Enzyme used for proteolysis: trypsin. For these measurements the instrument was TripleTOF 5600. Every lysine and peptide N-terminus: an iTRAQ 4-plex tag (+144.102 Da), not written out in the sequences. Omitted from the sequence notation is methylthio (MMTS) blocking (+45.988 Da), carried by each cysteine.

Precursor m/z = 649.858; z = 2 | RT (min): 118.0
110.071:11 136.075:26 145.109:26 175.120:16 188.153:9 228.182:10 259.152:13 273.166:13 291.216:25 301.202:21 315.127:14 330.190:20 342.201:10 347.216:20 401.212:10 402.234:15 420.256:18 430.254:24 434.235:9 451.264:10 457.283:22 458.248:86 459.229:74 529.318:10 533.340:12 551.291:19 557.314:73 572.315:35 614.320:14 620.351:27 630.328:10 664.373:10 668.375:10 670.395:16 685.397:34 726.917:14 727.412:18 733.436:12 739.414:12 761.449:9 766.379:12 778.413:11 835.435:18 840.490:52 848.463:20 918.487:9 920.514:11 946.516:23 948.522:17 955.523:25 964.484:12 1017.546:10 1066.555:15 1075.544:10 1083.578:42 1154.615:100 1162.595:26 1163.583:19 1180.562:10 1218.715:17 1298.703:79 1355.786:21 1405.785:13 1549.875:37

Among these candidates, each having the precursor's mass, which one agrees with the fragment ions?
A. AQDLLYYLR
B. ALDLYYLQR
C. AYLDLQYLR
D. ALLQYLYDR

A fits best. b and y ions matched to peaks: 11 for A, 2 for B, 5 for C and 3 for D.

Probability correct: 99%
Fragment matches:
  136.075 Imm-Y
  145.109 whole tag
  175.120 y1
  188.153 a1
  342.201 int(DLL)
  434.235 y3-NH3
  451.264 y3
  459.229 b3
  572.315 b4
  614.320 y4
  668.375 b5-NH3
  685.397 b5
  727.412 y5
  840.490 y6
  848.463 b6
  955.523 y7
  1066.555 y8-NH3
  1083.578 y8
Further peaks fit a co-eluting peptide: QIAYLVNQGWNPGIEHVEPER, charge 4, m/z 649.09; its peaks: y3 401.212, b4 620.351, b5 733.436, y6 766.379